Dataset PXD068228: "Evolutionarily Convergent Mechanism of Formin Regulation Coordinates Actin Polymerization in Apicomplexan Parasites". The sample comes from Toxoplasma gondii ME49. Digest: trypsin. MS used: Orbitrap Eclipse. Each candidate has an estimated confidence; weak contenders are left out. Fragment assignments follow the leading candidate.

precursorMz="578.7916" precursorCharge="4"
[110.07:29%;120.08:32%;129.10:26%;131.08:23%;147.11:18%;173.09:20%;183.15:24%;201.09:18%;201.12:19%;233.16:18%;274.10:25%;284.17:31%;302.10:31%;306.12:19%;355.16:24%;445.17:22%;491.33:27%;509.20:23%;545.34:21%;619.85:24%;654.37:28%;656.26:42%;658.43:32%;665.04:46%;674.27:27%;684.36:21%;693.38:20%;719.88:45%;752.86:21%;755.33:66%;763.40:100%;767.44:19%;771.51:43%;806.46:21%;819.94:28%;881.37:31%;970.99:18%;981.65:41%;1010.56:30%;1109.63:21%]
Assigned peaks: 147.11 -> y_1; 284.17 -> y_2; 654.37 -> y_5; 767.44 -> y_6; 1010.56 -> y_8; 1109.63 -> y_9; 684.36 -> y_11^2+; 719.88 -> y_12^2+; 763.40 -> y_13^2+; 819.94 -> y_14^2+; 201.09 -> b_2; 674.27 -> b_7; 129.10 -> y_1-18; 355.16 -> b_4-18; 656.26 -> b_7-18; 173.09 -> a_2; 201.12 -> int. LS; 274.10 -> int. TGD; 302.10 -> int. GDE; 110.07 -> H immonium
Proposed sequence: EAATGDELSAEEVDKIEQLHK
Confidence in the match: highly likely, 90%
Chemical formula: C97H158N26O39
Monoisotopic mass: 2311.1179 Da
Mass error: +8.4 ppm
Intensity explained: 51%
Backbone bonds with an ion: 11 of 20
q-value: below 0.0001
Protein: Uncharacterized protein (TGME49_233870, S8GAC8)
Location: 1242-1262
Taxon: Toxoplasma gondii
Observed mass: 2311.137 Da
Residues whose order the peaks leave open: E1-A2, A3-E7, D14-K15, E17-L19